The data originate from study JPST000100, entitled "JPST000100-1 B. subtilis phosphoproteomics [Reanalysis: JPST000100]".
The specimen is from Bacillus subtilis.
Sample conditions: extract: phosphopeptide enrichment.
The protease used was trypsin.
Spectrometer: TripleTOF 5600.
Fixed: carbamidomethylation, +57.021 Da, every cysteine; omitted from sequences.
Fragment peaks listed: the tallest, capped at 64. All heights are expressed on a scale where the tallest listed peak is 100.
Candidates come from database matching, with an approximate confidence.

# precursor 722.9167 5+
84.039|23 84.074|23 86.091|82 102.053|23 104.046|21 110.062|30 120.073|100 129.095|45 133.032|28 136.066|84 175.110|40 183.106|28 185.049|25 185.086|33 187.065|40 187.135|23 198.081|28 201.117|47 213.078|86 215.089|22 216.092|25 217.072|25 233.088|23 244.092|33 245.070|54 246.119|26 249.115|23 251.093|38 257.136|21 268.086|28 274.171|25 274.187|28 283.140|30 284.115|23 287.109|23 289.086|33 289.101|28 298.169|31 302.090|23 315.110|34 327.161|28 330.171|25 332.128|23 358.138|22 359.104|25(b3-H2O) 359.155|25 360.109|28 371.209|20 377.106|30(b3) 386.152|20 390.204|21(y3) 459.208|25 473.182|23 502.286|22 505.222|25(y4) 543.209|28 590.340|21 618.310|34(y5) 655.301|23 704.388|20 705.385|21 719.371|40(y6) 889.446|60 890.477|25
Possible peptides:
* DTCIACGACGAAAPDIYDYDDEGIAFVTLDENK, 0.60
* something unlisted, 0.40